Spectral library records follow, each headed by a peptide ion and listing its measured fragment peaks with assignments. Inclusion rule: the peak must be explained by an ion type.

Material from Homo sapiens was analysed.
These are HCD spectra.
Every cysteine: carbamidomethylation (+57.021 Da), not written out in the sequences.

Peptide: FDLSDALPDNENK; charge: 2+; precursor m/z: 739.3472
[
120.081(592) "imm. F"
129.102(130) "y1-H2O"
147.113(75) "y1"
201.123(140) "internal-LS"
229.118(58) "internal-DL"
235.108(222) "a2"
244.093(63) "internal-NE"
261.155(118) "y2"
263.103(460) "b2"
274.104(146) "internal-SDA"
316.151(89) "internal-DLS"
327.129(123) "internal-PDN"
376.185(83) "b3"
387.189(86) "internal-LSDA"
456.173(134) "internal-PDNE"
504.241(213) "y4"
699.293(170) "y6-NH3"
716.321(999) "y6"
829.401(108) "y7"
900.443(103) "y8"
1015.460(86) "y9"
1102.502(127) "y10"
]
Probability: 99%

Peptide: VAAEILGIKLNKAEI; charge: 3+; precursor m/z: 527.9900
[
143.082(172) "internal-AA"
143.118(939) "a2"
171.113(737) "b2"
201.088(265) "internal-AE"
242.152(60) "b3"
272.126(328) "internal-AAE"
314.172(332) "y3-H2O"
385.211(188) "internal-AAEI"
427.257(79) "internal-AEIL"
493.309(74) "y9(2+)"
549.850(389) "y10(2+)"
574.324(315) "y5"
606.393(390) "y11(2+)"
670.390(64) "y6-NH3"
670.917(73) "y12(2+)"
687.406(318) "y6"
697.426(79) "y13-H2O(2+)"
706.431(924) "y13(2+)"
706.932(999) "y13(2+) M+1"
741.949(577) "y14(2+)"
742.450(690) "y14(2+) M+1"
815.493(386) "y7"
928.583(65) "y8"
985.609(780) "y9"
1098.698(266) "y10"
]
Probability: 99%

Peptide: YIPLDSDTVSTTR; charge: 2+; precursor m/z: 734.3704
[
136.076(189) "imm. Y"
175.119(33) "y1"
183.149(315) "internal-IP-CO"
211.144(156) "internal-IP"
249.159(355) "a2"
276.164(15) "y2"
277.156(71) "b2"
326.170(143) "internal-PLD"
374.209(42) "b3"
377.214(16) "y3"
413.204(32) "internal-PLDS"
464.247(99) "y4"
528.228(56) "internal-PLDSD"
563.314(58) "y5"
587.289(95) "y11-H2O(2+)"
596.295(999) "y11(2+)"
652.838(23) "y12(2+)"
664.362(152) "y6"
779.389(98) "y7"
866.420(268) "y8"
963.441(32) "y9-H2O"
964.430(23) "y9-NH3"
981.447(769) "y9"
1076.521(19) "y10-H2O"
1094.533(276) "y10"
1173.573(24) "y11-H2O"
1174.575(28) "y11-H2O M+1"
1191.584(637) "y11"
]
Probability: 99%

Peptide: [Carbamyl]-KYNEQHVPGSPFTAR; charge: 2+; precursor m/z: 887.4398
[
175.119(81) "y1"
278.114(37) "internal-YN"
407.157(29) "internal-YNE"
509.211(24) "internal-NEQH"
578.258(20) "b4"
591.325(62) "y5"
689.292(19) "b5-NH3"
735.381(33) "y7"
801.886(21) "y14(2+)"
814.425(27) "y8-H2O"
815.400(45) "y8-NH3"
826.347(57) "b6-NH3"
832.432(999) "y8"
843.373(38) "b6"
878.924(37) "precursor-NH3(2+)"
925.418(58) "b7-NH3"
931.501(184) "y9"
942.440(42) "b7"
1068.559(173) "y10"
1196.618(56) "y11"
1325.664(32) "y12"
1439.708(24) "y13"
]
Probability: 99%